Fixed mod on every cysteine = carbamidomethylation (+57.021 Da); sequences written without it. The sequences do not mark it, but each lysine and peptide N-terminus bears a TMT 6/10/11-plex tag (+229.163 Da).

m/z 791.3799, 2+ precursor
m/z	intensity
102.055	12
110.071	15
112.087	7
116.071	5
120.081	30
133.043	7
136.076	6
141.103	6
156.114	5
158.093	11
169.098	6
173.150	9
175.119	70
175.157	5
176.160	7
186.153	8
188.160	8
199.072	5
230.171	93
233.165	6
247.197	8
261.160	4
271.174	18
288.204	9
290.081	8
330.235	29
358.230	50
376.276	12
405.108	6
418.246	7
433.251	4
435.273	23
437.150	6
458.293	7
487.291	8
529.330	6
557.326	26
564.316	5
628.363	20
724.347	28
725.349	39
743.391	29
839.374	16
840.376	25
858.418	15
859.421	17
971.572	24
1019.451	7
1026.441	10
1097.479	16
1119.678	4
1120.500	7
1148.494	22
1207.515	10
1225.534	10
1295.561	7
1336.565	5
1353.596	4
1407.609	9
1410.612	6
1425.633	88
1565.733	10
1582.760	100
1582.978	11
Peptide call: QQAADDCEFLR
Confidence in the match: 99%
Mass error: -0.2 ppm
Backbone bonds with an ion: 9 of 10
Protein match: Huntingtin-interacting protein 1 (HIP1, O00291)
Order taken from the database: Q2-A3
Peak identities:
102.06 immonium E
112.09 immonium R-NH3
120.08 immonium F
133.04 immonium C(cam)
158.09 y1-NH3
175.12 y1
230.17 whole tag
271.17 y2-NH3
288.20 y2
330.24 a1
358.23 b1
405.11 int. DCE
418.25 y3-NH3
435.27 y3
437.15 int. CEF
458.29 a2
529.33 a3
557.33 b3
564.32 y4
628.36 b4
724.35 y5
743.39 b5
839.37 y6
858.42 b6
1207.52 y10-NH3

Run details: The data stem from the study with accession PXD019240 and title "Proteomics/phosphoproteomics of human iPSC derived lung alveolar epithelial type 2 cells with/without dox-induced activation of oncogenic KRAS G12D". The sample was taken from Homo sapiens. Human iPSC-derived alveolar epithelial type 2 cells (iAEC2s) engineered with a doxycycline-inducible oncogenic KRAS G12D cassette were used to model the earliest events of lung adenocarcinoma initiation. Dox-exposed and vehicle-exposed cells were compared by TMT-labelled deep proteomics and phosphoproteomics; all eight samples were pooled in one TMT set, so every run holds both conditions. Sample details: strain: iPSC line with NKX2-1 GFP and SFTPC tdTomato reporters; material: iPSC-derived alveolar epithelial type 2 cells; genotype: doxycycline-inducible KRAS G12D in AAVS1; extract: whole proteome; tmt mix: doxycycline vs vehicle. Proteins were digested with trypsin. The measurements were made on Q Exactive HF-X. Note that fragments of known charge are reported as if singly charged.